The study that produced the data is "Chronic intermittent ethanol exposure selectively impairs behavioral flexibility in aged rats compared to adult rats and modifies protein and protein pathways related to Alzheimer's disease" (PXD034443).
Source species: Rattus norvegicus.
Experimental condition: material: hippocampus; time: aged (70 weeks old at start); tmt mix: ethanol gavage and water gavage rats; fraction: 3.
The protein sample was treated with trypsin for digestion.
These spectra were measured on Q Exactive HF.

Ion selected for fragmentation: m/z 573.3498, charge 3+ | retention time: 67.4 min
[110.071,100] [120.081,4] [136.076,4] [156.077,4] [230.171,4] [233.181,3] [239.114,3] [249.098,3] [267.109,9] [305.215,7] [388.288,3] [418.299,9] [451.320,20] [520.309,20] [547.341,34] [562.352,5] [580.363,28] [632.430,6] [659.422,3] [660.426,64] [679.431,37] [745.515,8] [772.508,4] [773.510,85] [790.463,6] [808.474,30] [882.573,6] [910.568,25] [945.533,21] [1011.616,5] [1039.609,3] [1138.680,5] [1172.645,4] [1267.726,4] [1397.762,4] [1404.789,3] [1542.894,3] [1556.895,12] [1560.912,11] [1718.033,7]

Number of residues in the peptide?
The peptide has 9 residues.

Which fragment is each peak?
  110.071 imm H
  239.114 HE-CO internal
  249.098 HE-H2O internal
  267.109 HE internal
  305.215 tag ion
  418.299 b1
  451.320 y1
  520.309 b6++
  547.341 b2
  562.352 y2-H2O
  580.363 y2
  632.430 a3
  660.426 b3
  679.431 y3
  745.515 a4
  773.510 b4
  790.463 y4-H2O
  808.474 y4
  882.573 a5
  910.568 b5
  945.533 y5
  1011.616 a6
  1039.609 b6
  1138.680 b7
  1267.726 b8
  1718.033 prec

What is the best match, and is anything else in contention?
- [+304.2071]-LELLHEVEK[+304.2071] [0.99]